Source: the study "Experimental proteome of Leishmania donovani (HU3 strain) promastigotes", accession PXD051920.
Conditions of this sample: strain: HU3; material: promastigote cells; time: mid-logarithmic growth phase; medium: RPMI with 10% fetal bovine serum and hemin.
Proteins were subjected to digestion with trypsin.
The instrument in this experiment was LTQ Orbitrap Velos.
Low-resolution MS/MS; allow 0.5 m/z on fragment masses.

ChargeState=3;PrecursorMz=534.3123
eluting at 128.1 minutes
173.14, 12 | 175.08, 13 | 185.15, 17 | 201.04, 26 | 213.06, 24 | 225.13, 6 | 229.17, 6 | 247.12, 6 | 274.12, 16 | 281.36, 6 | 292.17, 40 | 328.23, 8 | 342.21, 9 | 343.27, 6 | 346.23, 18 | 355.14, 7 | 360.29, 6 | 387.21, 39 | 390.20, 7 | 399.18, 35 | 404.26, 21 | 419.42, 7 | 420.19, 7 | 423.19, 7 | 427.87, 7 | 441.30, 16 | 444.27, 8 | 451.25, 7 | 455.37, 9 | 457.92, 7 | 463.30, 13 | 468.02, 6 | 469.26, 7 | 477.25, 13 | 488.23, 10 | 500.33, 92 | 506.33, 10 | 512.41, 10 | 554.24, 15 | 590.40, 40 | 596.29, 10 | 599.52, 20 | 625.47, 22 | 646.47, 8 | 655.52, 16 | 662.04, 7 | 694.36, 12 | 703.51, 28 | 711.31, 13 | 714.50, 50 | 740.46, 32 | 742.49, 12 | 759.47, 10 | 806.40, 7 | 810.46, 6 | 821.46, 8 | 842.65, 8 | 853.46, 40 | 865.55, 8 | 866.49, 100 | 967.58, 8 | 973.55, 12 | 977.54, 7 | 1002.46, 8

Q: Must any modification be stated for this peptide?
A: No modification to report.

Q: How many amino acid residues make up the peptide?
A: 13 residues.

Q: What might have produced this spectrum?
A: YKPEQLQDVILVR (0.99)

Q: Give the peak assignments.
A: 175.08 y1; 274.12 y2; 292.17 b2; 387.21 y3; 444.27 b7^2; 469.26 y8-H2O^2; 500.33 y4; 599.52 y5 or b10-NH3^2; 646.47 y11-H2O^2 or b5; 655.52 y11^2 or b11-H2O^2; 714.50 y6; 759.47 b6; 1002.46 b8

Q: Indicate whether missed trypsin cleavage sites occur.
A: Zero.

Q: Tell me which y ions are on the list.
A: y1, y2, y3, y4 and y6.

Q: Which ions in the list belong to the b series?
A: b2, b6, b7 and b8.

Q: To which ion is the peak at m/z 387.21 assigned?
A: m/z 387.21 = y3; the last 3 residues (LVR), charge 1+.